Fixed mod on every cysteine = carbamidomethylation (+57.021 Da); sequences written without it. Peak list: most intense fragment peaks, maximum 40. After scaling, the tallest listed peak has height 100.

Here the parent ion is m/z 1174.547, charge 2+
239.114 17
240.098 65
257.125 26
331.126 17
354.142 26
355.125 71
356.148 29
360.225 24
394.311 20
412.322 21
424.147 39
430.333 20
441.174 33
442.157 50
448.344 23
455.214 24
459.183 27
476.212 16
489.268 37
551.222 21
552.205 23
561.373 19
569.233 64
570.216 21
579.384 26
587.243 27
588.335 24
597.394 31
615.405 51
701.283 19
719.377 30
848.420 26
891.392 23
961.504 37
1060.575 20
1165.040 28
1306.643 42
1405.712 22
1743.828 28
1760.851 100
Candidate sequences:
1) QQDSQPEEVMDVLEMVENVK selected as M+1 - probable
PTMs: none
Molecular formula: C97H159N25O38S2
Calculated mass: 2346.0719 Da
Protein: Pinin (PNN, Q9H307)
Protein positions: 378-397
Interpreted peaks: 239.114 (b2-H2O) | 240.098 (b2-NH3) | 257.125 (b2) | 331.126 (int(QDS)) | 354.142 (b3-H2O) | 355.125 (b3-NH3) | 356.148 (int(PEE)) | 360.225 (y3) | 441.174 (b4-H2O) | 442.157 (b4-NH3) | 455.214 (int(PEEV)) | 459.183 (b4) | 489.268 (y4) | 569.233 (b5-H2O) | 570.216 (b5-NH3) | 587.243 (b5) | 588.335 (y5) | 701.283 (int(PEEVMD)) | 719.377 (y6) | 848.420 (y7) | 961.504 (y8) | 1060.575 (y9) | 1165.040 (parent-H2O++) | 1306.643 (y11) | 1405.712 (y12) | 1743.828 (y15-NH3) | 1760.851 (y15)

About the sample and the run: Taxonomy: Homo sapiens. The sample: material: bladder tissue; method: LC-MS/MS, Q Exactive HF. Digestion enzyme: trypsin. Acquired with HCD fragmentation.